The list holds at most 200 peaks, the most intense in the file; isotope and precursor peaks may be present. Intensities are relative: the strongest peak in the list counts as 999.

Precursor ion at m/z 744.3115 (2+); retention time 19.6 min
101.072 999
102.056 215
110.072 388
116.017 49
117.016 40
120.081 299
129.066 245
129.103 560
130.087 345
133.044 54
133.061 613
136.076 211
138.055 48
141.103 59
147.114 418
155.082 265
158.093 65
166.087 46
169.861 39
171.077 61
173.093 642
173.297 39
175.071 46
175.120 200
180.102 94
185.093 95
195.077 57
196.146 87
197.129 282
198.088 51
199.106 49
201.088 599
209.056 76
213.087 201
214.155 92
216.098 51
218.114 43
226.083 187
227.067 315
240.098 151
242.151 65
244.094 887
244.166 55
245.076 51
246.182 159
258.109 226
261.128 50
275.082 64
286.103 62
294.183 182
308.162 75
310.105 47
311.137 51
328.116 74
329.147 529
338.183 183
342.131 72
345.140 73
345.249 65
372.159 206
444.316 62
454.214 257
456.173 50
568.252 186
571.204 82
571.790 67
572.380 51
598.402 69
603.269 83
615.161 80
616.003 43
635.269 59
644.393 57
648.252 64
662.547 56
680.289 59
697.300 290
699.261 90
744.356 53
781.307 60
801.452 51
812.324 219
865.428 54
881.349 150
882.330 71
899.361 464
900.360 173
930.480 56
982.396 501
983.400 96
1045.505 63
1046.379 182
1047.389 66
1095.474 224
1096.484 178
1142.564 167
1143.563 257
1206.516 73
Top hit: AEQLM(+15.99)SDENC(+57.02)FK (prob. 0.99)
Mods: oxidation on M5 and carbamidomethylation on C10 | Calculated monoisotopic mass: 1486.6068 Da | Error: +1.1 ppm | Matched intensity: 45% | Backbone bonds with an ion: 9 of 11 | Species: Homo sapiens | Neutral mass: 1486.608 Da | Order taken from the database: A1-E2, L4-M5
Fragment annotation: imm(Q) (101.072), a2 (173.093), b2 (201.088), y1-H2O (129.103), b3 (329.147), y8-CH4SO (982.396), y7 (899.361), y1 (147.114), y1-NH3 (130.087), imm(F) (120.081), y5 (697.300), y3 (454.214), y6 (812.324), imm(E) (102.056), y4 (568.252), y2 (294.183), y7+i (900.360), y7-H2O (881.349), y8-CH4SO+i (983.400), y7-NH3 (882.330), y10-H2O^2 (635.269), imm(C(cam)) (133.044), b3-H2O (311.137)

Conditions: Material from Homo sapiens was analysed. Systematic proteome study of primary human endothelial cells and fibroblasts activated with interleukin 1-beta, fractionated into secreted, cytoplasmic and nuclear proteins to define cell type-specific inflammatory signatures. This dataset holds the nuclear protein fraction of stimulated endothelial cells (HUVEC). Cells stimulated with IL-1beta, fractionated into secreted, cytoplasmic and nuclear fractions; tryptic digests analysed by data-dependent bottom-up LC-MS/MS on a Q Exactive Orbitrap, label-free quantification with MaxQuant. Sample conditions: strain: HUVEC (primary human umbilical vein endothelial cells); material: endothelial cells; treatment: interleukin 1-beta; extract: nuclear protein fraction; method: label-free DDA, Q Exactive. The proteins underwent trypsin digestion. Ions fragmented via HCD.